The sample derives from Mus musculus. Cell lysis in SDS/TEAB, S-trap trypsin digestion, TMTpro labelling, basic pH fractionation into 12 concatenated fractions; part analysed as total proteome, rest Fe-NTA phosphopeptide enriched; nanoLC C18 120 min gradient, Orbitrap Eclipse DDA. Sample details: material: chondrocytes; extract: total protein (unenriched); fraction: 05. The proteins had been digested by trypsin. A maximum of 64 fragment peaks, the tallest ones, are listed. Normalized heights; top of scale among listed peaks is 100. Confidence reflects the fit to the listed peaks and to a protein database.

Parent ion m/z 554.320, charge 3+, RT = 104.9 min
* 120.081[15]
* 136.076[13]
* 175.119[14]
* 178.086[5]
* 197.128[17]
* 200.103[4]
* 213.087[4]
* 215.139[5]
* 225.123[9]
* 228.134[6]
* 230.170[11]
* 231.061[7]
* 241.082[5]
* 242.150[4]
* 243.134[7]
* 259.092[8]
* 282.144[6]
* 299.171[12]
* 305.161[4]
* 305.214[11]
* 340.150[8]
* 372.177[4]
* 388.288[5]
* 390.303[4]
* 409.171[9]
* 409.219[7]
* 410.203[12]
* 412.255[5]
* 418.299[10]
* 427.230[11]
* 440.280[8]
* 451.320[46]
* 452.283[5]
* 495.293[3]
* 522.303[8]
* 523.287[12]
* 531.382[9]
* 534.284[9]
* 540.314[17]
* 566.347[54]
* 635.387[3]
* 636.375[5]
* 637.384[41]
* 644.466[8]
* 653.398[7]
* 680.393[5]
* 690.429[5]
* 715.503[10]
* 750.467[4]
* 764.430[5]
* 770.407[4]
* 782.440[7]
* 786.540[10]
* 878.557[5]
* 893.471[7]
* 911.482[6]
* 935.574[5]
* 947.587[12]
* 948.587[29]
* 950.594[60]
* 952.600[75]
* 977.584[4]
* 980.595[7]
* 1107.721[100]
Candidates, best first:
- QAVQILEELADK(+304.21), confident
Modified residues: a TMTpro tag on K12
Calculated monoisotopic mass: 1659.9368 Da
Matched intensity: 35%
Protein match: Endophilin-A2 (Sh3gl1, Q62419)
Location: 228-239
Species: Mus musculus
Precursor neutral mass: 1659.938 Da
Residues whose order the peaks leave open: Q1-A2
Fragment matches: [(451.320, "y(1)"), (566.347, "y(2)"), (637.384, "y(3)"), (750.467, "y(4)"), (200.103, "b(2)"), (299.171, "b(3)"), (427.230, "b(4)"), (540.314, "b(5)"), (653.398, "b(6)"), (782.440, "b(7)"), (911.482, "b(8)"), (282.144, "b(3)-17"), (409.219, "b(4)-18"), (410.203, "b(4)-17"), (522.303, "b(5)-18"), (523.287, "b(5)-17"), (635.387, "b(6)-18"), (636.375, "b(6)-17"), (764.430, "b(7)-18"), (893.471, "b(8)-18"), (372.177, "internal LEE"), (412.255, "internal AVQI"), (305.214, "cleaved tag")]